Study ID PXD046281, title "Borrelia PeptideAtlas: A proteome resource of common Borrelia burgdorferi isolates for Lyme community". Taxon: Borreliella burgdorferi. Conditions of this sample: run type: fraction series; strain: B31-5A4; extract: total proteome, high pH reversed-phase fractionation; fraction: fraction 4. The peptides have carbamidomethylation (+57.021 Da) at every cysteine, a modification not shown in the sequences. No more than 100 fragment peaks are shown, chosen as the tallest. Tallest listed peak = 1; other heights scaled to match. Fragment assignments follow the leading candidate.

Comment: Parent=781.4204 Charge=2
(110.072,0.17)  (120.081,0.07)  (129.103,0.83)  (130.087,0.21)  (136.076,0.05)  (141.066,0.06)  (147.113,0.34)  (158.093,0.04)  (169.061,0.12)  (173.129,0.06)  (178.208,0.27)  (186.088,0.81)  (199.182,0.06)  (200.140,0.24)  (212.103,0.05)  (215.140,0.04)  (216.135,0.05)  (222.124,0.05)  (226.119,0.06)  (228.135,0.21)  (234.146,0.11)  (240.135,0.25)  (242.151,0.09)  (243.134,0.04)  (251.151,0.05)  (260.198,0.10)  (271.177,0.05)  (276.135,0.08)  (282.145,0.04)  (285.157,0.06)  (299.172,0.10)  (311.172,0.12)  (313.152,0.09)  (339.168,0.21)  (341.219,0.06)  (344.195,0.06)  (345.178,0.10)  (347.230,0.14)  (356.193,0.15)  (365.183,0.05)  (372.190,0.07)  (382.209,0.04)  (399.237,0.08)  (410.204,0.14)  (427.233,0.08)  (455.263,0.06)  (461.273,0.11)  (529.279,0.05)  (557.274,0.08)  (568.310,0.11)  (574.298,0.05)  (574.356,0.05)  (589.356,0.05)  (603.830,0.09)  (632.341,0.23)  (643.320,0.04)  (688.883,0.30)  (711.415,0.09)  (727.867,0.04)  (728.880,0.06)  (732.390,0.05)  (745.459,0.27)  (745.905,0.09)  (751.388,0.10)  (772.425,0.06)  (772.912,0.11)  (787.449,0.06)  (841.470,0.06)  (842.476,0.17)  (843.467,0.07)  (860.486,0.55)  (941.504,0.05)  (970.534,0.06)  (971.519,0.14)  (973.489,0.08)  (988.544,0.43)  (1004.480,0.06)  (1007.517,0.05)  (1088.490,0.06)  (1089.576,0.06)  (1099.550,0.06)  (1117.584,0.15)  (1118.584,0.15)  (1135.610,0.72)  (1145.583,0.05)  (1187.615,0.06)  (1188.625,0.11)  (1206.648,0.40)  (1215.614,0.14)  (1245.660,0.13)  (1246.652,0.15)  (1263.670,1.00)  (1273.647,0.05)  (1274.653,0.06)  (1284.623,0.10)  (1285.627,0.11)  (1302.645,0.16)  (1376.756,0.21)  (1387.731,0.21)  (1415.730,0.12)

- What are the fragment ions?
  immonium F 120.081, y1-H2O 129.103, y1-NH3 130.087, y1 147.113, a2 158.093, b2-NH3 169.061, b2 186.088, internal-NL-CO 200.140, internal-LE-CO 215.140, internal-NL 228.135, internal-LGA 242.151, internal-LE 243.134, y2 260.198, a3 271.177, internal-FQ 276.135, b3-NH3 282.145, internal-NLG 285.157, b3 299.172, b4-NH3 339.168, y3 347.230, b4 356.193, a5 399.237, b5-NH3 410.204, b5 427.233, b6-NH3 557.274, y9++ 568.310, b6 574.298, y5 589.356, y10++ 603.830, y11++ 632.341, b12-NH3++ 643.320, y12++ 688.883, y6 745.459, y13++ 745.905, precursor-NH3++ 772.912, y7-H2O 842.476, y7-NH3 843.467, y7 860.486, y8-H2O 970.534, y8-NH3 971.519, b9 973.489, y8 988.544, y9-NH3 1118.584, y9 1135.610, a11 1187.615, y10 1206.648, b11 1215.614, y11-H2O 1245.660, y11-NH3 1246.652, y11 1263.670, a12 1274.653, b12-NH3 1285.627, b12 1302.645, y12 1376.756, a13 1387.731, b13 1415.730

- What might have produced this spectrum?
  ANLGAFQN(deam)RLESIK, confident

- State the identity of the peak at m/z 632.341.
  The peak at m/z 632.341 is y11++: the last 11 residues (GAFQNRLESIK), charge 2+.

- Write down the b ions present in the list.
  b2, b3, b4, b5, b6, b9, b11, b12 and b13.